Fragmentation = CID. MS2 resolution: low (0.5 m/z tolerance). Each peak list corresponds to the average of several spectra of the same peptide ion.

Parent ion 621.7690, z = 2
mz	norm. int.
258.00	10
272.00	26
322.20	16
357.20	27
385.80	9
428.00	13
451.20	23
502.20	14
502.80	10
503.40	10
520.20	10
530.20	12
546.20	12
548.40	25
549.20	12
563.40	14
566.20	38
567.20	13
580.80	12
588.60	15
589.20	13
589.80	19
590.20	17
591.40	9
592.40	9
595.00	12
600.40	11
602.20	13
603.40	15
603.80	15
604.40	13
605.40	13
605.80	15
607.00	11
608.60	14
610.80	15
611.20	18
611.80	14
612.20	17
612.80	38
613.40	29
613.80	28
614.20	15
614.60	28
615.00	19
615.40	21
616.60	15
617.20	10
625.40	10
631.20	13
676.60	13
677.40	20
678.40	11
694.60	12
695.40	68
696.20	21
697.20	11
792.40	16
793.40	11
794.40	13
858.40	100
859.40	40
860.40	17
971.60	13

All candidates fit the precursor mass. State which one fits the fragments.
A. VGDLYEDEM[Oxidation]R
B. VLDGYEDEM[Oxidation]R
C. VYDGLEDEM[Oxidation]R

VGDLYEDEM[Oxidation]R, candidate A. b and y ions matched in the spectrum: 10 for A, 8 for B and 7 for C.

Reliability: 99%
Fragment ions: b3 = 272.00; y2 = 322.20; a4 = 357.20; y3 = 451.20; b5 = 548.40; y4 = 566.20; y4 iso1 = 567.20; precursor-18^2+ = 612.80; b6 = 677.40; b6 iso1 = 678.40; y5 = 695.40; b7 = 792.40; y6 = 858.40; y6 iso1 = 859.40; y7 = 971.60